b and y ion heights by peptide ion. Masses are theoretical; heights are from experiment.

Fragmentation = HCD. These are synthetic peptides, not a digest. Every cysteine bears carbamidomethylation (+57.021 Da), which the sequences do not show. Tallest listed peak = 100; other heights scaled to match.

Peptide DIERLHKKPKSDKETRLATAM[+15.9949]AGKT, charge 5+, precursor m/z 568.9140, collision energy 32
```
773.436 = 100 [b20+++]
120.066 = 48 [y1]
568.808 = 38 [y11++]
822.448 = 38 [b21+++]
510.801 = 34 [b8++]
446.754 = 28 [b7++]
633.330 = 28 [y12++]
483.272 = 24 [b12+++]
724.404 = 24 [b12++]
749.757 = 24 [b19+++]
525.970 = 21 [b13+++]
607.656 = 21 [y17+++]
376.219 = 17 [y4]
650.354 = 17 [y18+++]
697.377 = 17 [y13++]
248.160 = 14 [y2]
623.375 = 14 [b10++]
523.254 = 10 [y5]
627.346 = 10 [b5]
693.053 = 10 [y19+++]
892.500 = 10 [b7]
229.118 = 7 [b2]
305.182 = 7 [y3]
382.706 = 7 [b6++]
415.919 = 7 [b10+++]
444.930 = 7 [b11+++]
465.254 = 7 [y13+++]
514.262 = 7 [b4]
798.406 = 7 [y15++]
846.127 = 7 [b22+++]
1020.595 = 7 [b8]
262.131 = 3 [y5++]
518.284 = 3 [y10++]
716.075 = 3 [b18+++]
```

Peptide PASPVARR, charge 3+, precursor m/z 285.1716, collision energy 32
```
175.119 = 100 [y1]
299.693 = 85 [y5++]
343.209 = 44 [y6++]
378.727 = 23 [y7++]
402.257 = 18 [y3]
598.378 = 17 [y5]
501.326 = 13 [y4]
169.097 = 11 [b2]
256.129 = 8 [b3]
251.166 = 4 [y4++]
```

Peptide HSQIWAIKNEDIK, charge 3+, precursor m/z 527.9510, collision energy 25
```
661.828 = 100 [b11++]
260.197 = 68 [y2]
147.113 = 16 [y1]
722.893 = 13 [y12++]
836.441 = 13 [b7]
225.098 = 6 [b2]
466.241 = 6 [b4]
618.309 = 6 [y5]
652.320 = 6 [b5]
723.357 = 6 [b6]
746.404 = 6 [y6]
```

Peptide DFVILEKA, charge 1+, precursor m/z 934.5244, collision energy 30
```
362.171 = 100 [b3]
475.255 = 50 [b4]
263.103 = 43 [b2]
218.150 = 19 [y2]
460.277 = 19 [y4]
588.339 = 13 [b5]
573.361 = 10 [y5]
347.193 = 8 [y3]
717.382 = 5 [b6]
```

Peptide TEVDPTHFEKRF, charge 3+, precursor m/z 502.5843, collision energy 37
```
531.280 = 100 [y8++]
726.393 = 95 [y5]
432.230 = 85 [y6++]
231.098 = 71 [b2]
166.086 = 68 [y1]
863.452 = 52 [y6]
579.325 = 44 [y4]
450.282 = 39 [y3]
1061.553 = 32 [y8]
482.754 = 31 [y7++]
964.500 = 28 [y7]
588.793 = 23 [y9++]
638.328 = 17 [y10++]
322.187 = 11 [y2]
```

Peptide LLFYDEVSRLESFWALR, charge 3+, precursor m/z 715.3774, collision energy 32
```
959.478 = 100 [y15++]
885.944 = 48 [y14++]
804.412 = 30 [y13++]
227.175 = 24 [b2]
746.899 = 16 [y12++]
1016.020 = 13 [y16++]
175.119 = 8 [y1]
682.378 = 6 [y11++]
632.844 = 5 [y10++]
779.420 = 5 [y6]
374.244 = 4 [b3]
545.319 = 3 [y4]
589.327 = 2 [y9++]
692.388 = 2 [y5]
908.462 = 2 [y7]
1021.547 = 2 [y8]
```

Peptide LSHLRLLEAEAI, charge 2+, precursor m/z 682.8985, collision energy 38
```
481.793 = 100 [b8++]
962.578 = 93 [b8]
132.102 = 85 [y1]
1162.658 = 73 [b10]
517.311 = 61 [b9++]
203.139 = 60 [y2]
1033.615 = 56 [b9]
338.182 = 35 [b3]
360.729 = 33 [b6++]
833.536 = 33 [b7]
607.367 = 31 [b5]
720.452 = 27 [b6]
581.833 = 19 [b10++]
1027.615 = 15 [y9]
451.266 = 11 [b4]
914.531 = 11 [y8]
1233.695 = 11 [b11]
1164.674 = 8 [y10]
201.123 = 5 [b2]
1251.706 = 5 [y11]
```

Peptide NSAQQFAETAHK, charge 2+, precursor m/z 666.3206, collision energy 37
```
202.082 = 100 [b2]
284.172 = 83 [y2]
803.405 = 73 [y7]
656.336 = 65 [y6]
273.119 = 53 [b3]
456.257 = 52 [y4]
355.209 = 28 [y3]
585.299 = 27 [y5]
931.463 = 26 [y8]
147.113 = 19 [y1]
401.178 = 15 [b4]
1059.522 = 13 [y9]
1130.559 = 13 [y10]
529.237 = 7 [b5]
676.305 = 4 [b6]
```

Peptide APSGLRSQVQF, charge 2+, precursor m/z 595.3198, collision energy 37
```
797.426 = 100 [b8]
1021.543 = 95 [y9]
166.086 = 69 [y1]
896.495 = 54 [b9]
169.097 = 49 [b2]
934.510 = 28 [y8]
294.145 = 17 [y2]
582.336 = 14 [b6]
669.368 = 13 [b7]
1024.553 = 13 [b10]
764.405 = 12 [y6]
256.129 = 10 [b3]
1118.595 = 9 [y10]
426.235 = 8 [b5]
448.751 = 8 [b9++]
313.151 = 6 [b4]
877.489 = 6 [y7]
559.801 = 4 [y10++]
393.213 = 2 [y3]
512.780 = 2 [b10++]
```

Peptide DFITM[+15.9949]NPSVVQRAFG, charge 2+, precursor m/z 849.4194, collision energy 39
```
960.526 = 100 [y9]
263.103 = 70 [b2]
677.373 = 37 [y6]
1074.569 = 37 [y10]
578.305 = 21 [y5]
450.246 = 19 [y4]
776.441 = 19 [y7]
863.473 = 19 [y8]
376.187 = 11 [b3]
477.234 = 7 [b4]
223.108 = 4 [y2]
1221.604 = 4 [y11]
294.145 = 3 [y3]
480.767 = 3 [y9++]
```